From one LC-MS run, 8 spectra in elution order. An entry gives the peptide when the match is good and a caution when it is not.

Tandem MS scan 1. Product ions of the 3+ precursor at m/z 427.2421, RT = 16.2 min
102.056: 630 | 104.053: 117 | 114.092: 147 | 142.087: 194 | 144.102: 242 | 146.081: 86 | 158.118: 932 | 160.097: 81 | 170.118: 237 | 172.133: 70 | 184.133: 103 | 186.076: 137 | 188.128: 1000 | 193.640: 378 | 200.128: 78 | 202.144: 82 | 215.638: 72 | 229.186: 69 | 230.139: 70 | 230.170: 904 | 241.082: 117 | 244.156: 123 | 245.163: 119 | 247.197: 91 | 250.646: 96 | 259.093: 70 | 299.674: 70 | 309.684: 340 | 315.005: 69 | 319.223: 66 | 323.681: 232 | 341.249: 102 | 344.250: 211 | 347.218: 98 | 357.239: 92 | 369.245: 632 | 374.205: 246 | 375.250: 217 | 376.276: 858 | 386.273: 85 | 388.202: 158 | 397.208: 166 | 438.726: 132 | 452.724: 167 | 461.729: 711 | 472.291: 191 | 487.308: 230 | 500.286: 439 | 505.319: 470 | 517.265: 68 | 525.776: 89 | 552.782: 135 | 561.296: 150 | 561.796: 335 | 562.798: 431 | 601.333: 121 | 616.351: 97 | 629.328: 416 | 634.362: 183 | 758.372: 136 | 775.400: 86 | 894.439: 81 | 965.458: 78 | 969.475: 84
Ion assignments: none
Rank 1: none found
Observed mass: 1278.704 Da

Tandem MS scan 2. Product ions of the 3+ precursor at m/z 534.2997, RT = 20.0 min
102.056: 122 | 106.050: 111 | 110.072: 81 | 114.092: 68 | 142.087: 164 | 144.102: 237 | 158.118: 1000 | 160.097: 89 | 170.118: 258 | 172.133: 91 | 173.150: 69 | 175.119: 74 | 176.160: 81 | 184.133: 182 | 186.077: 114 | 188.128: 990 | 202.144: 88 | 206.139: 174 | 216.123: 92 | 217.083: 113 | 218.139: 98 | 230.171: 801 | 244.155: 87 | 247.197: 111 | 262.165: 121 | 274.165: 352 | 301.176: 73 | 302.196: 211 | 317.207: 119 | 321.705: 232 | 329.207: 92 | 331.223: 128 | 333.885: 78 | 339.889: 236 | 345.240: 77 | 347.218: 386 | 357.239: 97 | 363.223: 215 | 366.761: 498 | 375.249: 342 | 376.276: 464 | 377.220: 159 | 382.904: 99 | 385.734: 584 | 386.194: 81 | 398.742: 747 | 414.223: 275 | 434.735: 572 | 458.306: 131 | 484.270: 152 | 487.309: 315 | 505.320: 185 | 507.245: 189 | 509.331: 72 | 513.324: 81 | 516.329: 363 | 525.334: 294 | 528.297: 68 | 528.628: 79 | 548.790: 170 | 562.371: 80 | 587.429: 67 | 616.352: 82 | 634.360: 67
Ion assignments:
* 376.276 = y1 +K[TMT6plex]
* 505.320 = y2 +E
* 634.360 = y3 +E
* 587.429 = b1 +[TMT6plex]-K[TMT6plex]
* 434.735 = b3 2+ +QD[Cation:Ca]
* 484.270 = b4 2+ +V
* 548.790 = b5 2+ +E
* 487.309 = y2-H2O
* 244.155 = y2-H2O 2+
* 616.352 = y3-H2O
* 528.297 = parent-H2O 3+
* 528.628 = parent-NH3 3+
* 102.056 = imm E
* 230.171 = intact tag
Rank 1: [TMT6plex]-K[TMT6plex]QDVEEK[TMT6plex] + a calcium ion in place of two protons (+37.947 Da) (site open)
Reliability: high, 90%
Alternatives: none in contention
Observed mass: 1599.877 Da

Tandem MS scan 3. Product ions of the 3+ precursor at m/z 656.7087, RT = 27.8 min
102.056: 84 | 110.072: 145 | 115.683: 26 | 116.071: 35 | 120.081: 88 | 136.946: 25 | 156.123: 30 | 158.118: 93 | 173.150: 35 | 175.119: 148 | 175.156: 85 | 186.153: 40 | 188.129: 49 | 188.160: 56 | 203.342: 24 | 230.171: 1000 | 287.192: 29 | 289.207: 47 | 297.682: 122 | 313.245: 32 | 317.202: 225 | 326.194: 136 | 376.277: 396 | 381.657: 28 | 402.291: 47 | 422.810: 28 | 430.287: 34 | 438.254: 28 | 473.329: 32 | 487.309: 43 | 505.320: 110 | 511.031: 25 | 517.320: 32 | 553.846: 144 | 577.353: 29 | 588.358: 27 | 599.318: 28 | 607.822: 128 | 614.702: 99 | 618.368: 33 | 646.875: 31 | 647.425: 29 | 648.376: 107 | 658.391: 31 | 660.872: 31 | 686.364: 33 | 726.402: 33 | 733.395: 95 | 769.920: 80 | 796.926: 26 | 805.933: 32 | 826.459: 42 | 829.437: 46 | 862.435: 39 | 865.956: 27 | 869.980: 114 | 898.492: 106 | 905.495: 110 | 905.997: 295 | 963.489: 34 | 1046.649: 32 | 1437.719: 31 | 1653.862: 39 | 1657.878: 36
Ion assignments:
* 376.277 = y1 +K[TMT6plex]
* 505.320 = y2 +E
* 648.376 = y3 +E[Methyl]
* 553.846 = y5 2+ +TK[TMT6plex]
* 618.368 = y6 2+ +E
* 726.402 = y8 2+ +SE
* 769.920 = y9 2+ +S
* 826.459 = y10 2+ +L
* 317.202 = b1 +[TMT6plex]-S
* 430.287 = b2 +L
* 517.320 = b3 +S
* 733.395 = b5 +SE
* 862.435 = b6 +E
* 963.489 = b7 +T
* 660.872 = b8 2+ +K[TMT6plex]
* 796.926 = b10 2+ +E[Methyl]E
* 487.309 = y2-H2O
* 289.207 = a1
* 402.291 = a2
* 588.358 = int ETK[TMT6plex]
* 102.056 = imm E
* 230.171 = intact tag
Rank 1: [TMT6plex]-SLSSEETK[TMT6plex]E[Methyl]EK[TMT6plex]
Reliability: high, 90%
Alternatives: none in contention
Matched intensity: 51% | Observed mass: 1967.104 Da | Residues whose order the peaks leave open: S4-E5

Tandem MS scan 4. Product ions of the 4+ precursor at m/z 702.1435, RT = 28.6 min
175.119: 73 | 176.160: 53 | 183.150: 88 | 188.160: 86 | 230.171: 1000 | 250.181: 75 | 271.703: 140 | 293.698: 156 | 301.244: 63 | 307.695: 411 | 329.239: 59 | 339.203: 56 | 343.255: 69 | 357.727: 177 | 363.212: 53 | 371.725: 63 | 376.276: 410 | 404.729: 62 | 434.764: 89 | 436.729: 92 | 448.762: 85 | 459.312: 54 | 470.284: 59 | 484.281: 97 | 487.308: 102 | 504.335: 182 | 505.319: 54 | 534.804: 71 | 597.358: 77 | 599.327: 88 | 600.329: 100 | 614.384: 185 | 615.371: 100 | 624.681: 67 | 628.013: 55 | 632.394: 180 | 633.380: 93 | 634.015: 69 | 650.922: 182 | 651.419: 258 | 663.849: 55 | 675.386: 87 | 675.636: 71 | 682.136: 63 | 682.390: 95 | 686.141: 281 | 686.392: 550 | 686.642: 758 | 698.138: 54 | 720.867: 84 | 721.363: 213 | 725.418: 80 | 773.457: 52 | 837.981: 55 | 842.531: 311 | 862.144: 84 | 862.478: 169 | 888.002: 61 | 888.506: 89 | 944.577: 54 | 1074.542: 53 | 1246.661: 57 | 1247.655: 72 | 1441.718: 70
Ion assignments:
* 376.276 = y1 +K[TMT6plex]
* 504.335 = y2 +Q
* 632.394 = y3 +Q
* 842.531 = y5 +PL
* 650.922 = y7 2+ +K[TMT6plex]T
* 888.002 = y11 2+
* 343.255 = b1 +[TMT6plex]-I
* 250.181 = b2 2+ +R
* 614.384 = b3 +D
* 307.695 = b3 2+
* 371.725 = b4 2+ +Q
* 487.308 = y2-NH3
* 615.371 = y3-NH3
* 597.358 = b3-NH3
* 725.418 = b4-NH3
* 363.212 = b4-NH3 2+
* 436.729 = b5-NH3 2+
* 1441.718 = b11-CH4SO
* 686.141 = parent-CH4SO 4+
* 339.203 = int PLQ
* 230.171 = intact tag
* 651.419 = y7 2+ iso1
* 686.392 = parent-CH4SO 4+ iso1
* 686.642 = parent-CH4SO 4+ iso2
* 888.506 = y11 2+ iso1
Rank 1: [TMT6plex]-IRDQM[Oxidation]AATEQ[Deamidated]DK[TMT6plex]TPLQQK[TMT6plex]
Reliability: low, 55%
Alternatives: [TMT6plex]-IRDQM[Oxidation]AATEQDK[TMT6plex]TPLQQK[TMT6plex] picked at isotope +1, low, 40%
Deamidation and a 13C precursor both add about 1 Da.
Observed mass: 2804.545 Da

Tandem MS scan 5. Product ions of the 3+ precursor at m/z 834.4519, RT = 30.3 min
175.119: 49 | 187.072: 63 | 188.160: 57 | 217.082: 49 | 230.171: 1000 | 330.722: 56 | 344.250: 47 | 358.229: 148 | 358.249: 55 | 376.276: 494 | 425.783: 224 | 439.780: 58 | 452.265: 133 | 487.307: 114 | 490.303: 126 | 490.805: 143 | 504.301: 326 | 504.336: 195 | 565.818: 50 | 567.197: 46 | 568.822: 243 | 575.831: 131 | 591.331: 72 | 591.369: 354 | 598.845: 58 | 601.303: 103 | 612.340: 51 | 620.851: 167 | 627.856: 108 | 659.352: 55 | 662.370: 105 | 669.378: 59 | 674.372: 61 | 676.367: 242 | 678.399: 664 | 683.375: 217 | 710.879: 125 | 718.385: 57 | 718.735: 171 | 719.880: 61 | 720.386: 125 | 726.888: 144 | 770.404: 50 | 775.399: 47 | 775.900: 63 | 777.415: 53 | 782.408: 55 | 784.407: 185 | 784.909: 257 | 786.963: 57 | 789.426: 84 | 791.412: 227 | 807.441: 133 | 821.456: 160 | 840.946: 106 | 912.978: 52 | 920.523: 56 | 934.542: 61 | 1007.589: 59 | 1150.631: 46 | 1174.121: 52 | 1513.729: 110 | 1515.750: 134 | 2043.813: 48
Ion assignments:
* 376.276 = y1 +K[TMT6plex]
* 504.336 = y2 +Q
* 591.369 = y3 +S
* 678.399 = y4 +S
* 807.441 = y5 +E
* 920.523 = y6 +L
* 358.229 = b1 +[TMT6plex]-Q
* 358.249 = b2 2+ +K[TMT6plex]
* 439.780 = b3 2+ +Y
* 1007.589 = b4 +E
* 504.301 = b4 2+
* 568.822 = b5 2+ +E
* 612.340 = b6 2+ +S
* 676.367 = b7 2+ +Q
* 719.880 = b8 2+ +S
* 791.412 = b9 2+ +E[Methyl]
* 487.307 = y2-NH3
* 789.426 = y5-H2O
* 710.879 = b8-H2O 2+
* 782.408 = b9-H2O 2+
* 217.082 = int ES
* 230.171 = intact tag
Rank 1: [TMT6plex]-QK[TMT6plex]YEESQSE[Methyl]LESSQK[TMT6plex]
Reliability: low, 45%
Alternatives: [TMT6plex]-QK[TMT6plex]YEESQSELE[Methyl]SSQK[TMT6plex], low, 40%
The peaks do not settle the modification site.
Observed mass: 2500.334 Da

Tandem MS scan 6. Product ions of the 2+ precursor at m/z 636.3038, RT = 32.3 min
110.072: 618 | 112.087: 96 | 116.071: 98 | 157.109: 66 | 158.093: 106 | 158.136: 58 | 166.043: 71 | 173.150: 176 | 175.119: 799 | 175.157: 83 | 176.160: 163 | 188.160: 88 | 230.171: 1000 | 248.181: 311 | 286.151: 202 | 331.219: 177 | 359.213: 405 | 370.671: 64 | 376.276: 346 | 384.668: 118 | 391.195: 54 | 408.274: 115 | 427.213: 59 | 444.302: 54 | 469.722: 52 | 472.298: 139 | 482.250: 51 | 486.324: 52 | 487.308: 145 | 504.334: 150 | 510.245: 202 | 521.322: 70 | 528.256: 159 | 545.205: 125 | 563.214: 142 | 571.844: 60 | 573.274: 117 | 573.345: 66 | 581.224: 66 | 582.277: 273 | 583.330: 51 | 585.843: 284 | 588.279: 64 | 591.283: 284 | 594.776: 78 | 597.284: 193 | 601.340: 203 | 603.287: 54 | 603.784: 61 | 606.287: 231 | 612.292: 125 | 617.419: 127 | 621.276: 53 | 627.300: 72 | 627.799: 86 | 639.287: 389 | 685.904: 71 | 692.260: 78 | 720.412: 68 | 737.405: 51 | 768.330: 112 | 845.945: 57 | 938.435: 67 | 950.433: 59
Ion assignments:
* 175.119 = y1 +R
* 391.195 = y3 +SE
* 359.213 = b1 +[TMT6plex]-E
* 472.298 = b2 +L
* 639.287 = b3 +E[Cation:Ca]
* 768.330 = b4 +E
* 157.109 = y1-H2O
* 158.093 = y1-NH3
* 286.151 = y2-H2O
* 621.276 = b3-H2O
* 950.433 = b6-H2O
* 331.219 = a1
* 444.302 = a2
* 627.300 = parent-H2O 2+
* 112.087 = imm R-NH3
* 230.171 = intact tag
* 627.799 = parent-H2O 2+ iso1
Rank 1: [TMT6plex]-ELEEISER with a calcium ion in place of two protons (+37.947 Da) (unlocalised)
Reliability: low, 45%
Alternatives: [TMT6plex]-ELEELSER plus a calcium ion in place of two protons (+37.947 Da), site not determined, low, 45%
The I/L forms fit the peaks equally well.
Observed mass: 1270.593 Da

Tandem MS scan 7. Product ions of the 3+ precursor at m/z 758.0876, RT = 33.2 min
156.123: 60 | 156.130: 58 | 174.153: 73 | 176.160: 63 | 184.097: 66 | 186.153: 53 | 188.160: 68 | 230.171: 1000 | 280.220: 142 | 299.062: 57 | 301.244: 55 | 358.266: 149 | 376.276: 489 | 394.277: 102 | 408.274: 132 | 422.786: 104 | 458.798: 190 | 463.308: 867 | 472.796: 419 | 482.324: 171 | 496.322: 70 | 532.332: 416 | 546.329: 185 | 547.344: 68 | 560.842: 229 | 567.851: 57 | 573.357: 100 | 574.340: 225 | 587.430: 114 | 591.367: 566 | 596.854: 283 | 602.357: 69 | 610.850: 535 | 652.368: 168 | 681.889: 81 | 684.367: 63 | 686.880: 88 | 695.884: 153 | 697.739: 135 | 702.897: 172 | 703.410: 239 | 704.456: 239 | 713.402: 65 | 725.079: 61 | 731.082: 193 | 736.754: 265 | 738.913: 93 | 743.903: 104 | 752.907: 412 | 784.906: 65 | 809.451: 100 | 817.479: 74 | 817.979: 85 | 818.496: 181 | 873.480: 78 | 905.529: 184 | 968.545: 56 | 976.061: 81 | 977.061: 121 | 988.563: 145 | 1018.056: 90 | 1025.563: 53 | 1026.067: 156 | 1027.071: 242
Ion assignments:
* 376.276 = y1 +K[TMT6plex]
* 463.308 = y2 +S
* 591.367 = y3 +Q
* 704.456 = y4 +L
* 818.496 = y5 +N
* 905.529 = y6 +S
* 587.430 = b1 +[TMT6plex]-K[TMT6plex]
* 408.274 = b2 2+ +K[Succinyl]
* 472.796 = b3 2+ +E
* 546.329 = b4 2+ +F
* 610.850 = b5 2+ +E
* 684.367 = b6 2+ +M[Oxidation]
* 784.906 = b8 2+ +SN
* 358.266 = y1-H2O
* 573.357 = y3-H2O
* 574.340 = y3-NH3
* 988.563 = y7-CH4SO
* 736.754 = parent-CH4SO 3+
* 230.171 = intact tag
Rank 1: [TMT6plex]-K[TMT6plex]K[Succinyl]EFEM[Oxidation]SNLQSK[TMT6plex]
Reliability: high, 90%
Alternatives: none in contention
Matched intensity: 52% | Observed mass: 2271.241 Da | Residues whose order the peaks leave open: none

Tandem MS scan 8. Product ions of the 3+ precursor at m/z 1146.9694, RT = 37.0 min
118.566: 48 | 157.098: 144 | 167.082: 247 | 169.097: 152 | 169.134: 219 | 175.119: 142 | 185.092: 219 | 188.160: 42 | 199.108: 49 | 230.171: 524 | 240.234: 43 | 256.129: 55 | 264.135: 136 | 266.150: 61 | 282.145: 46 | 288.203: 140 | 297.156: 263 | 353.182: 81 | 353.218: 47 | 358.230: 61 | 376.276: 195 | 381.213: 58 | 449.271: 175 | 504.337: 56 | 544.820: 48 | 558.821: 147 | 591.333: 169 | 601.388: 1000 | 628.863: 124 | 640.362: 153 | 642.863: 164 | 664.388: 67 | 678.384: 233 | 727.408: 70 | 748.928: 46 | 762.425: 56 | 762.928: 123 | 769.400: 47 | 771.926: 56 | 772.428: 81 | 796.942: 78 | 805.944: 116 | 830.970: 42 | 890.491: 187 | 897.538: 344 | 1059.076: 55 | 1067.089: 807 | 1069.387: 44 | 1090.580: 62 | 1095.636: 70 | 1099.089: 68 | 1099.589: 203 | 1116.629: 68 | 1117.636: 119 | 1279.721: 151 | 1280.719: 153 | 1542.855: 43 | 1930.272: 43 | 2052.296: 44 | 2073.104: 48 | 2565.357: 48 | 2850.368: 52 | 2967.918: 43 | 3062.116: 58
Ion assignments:
* 376.276 = y1 +K[TMT6plex]
* 504.337 = y2 +Q
* 601.388 = y3 +P
* 897.538 = y6 +PAQ
* 449.271 = y6 2+
* 1095.636 = y8 +PT
* 1279.721 = y10 +PS
* 640.362 = y10 2+
* 1116.629 = b6
* 558.821 = b6 2+
* 642.863 = b8 2+ +PA
* 678.384 = b9 2+ +A
* 762.425 = b11 2+ +PA
* 805.944 = b12 2+ +S
* 796.942 = b12-H2O 2+
* 256.129 = int PAS
* 264.135 = int PSP-H2O
* 266.150 = int PAP
* 282.145 = int PSP
* 297.156 = int PAQ
* 353.182 = int PASP
* 381.213 = int PSPV
* 230.171 = intact tag
* 762.928 = b11 2+ iso1
* 1117.636 = b6 iso1
* 1280.719 = y10 iso1
Rank 1: [TMT6plex]-AAEEK[TMT6plex]EPAAPASPAPSPVPSPTPAQPQK[TMT6plex] picked at isotope +1
Reliability: high, 90%
Alternatives: none in contention
Matched intensity: 53% | Observed mass: 3437.886 Da (M+1 peak) | Residues whose order the peaks leave open: A1-E6, P7-A8, P10-A11, P13-V18, P19-S20, P21-T22, P23-Q25

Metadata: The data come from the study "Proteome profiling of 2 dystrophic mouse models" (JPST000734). The specimen is from Mus musculus. Sample details: strain: C57BL/6 background; material: tibialis anterior muscle; health: mixed: healthy and Duchenne muscular dystrophy models; time: 16 weeks of age; multiplexed genotypes: wild type, mdx, mdx52 (3 mice each); fraction: IEF fraction 72. Protease: trypsin. How were the spectra acquired? On Q Exactive, using HCD.